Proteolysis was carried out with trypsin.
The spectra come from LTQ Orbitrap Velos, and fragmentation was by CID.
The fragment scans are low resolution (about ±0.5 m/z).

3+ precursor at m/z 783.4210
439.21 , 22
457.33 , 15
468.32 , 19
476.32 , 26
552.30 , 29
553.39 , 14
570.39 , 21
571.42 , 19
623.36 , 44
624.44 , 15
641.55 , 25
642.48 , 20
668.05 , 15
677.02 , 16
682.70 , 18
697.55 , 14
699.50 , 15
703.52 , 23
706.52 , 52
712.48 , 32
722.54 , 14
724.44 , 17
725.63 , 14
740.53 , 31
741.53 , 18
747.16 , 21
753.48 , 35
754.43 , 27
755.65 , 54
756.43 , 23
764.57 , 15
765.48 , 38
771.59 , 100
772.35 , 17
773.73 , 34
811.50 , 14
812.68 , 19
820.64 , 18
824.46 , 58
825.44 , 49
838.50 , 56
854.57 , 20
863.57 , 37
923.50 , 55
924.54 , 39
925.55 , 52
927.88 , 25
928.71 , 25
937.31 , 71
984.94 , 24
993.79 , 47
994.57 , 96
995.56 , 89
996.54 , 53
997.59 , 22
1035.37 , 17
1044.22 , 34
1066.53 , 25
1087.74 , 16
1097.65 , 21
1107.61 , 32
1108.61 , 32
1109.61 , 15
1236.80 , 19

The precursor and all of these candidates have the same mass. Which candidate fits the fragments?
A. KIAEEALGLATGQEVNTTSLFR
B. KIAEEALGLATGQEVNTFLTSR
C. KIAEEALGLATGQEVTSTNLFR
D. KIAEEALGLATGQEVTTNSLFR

Answer: B
Matching the b and y ions to the spectrum gives 18 for A, 21 for B, 15 for C and 15 for D.

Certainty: 0.99
Fragment assignments: 476.32 y4; 623.36 y5; 724.44 y6; 838.50 y7; 1066.53 y9; 677.02 y12^2; 712.48 y13^2; 925.55 b9; 1097.65 b11; 706.52 b14^2; 863.57 b17^2; 937.31 b18^2; 993.79 b19^2; 1044.22 b20^2; 1087.74 b21^2; 697.55 b14-18^2; 624.44 y5+i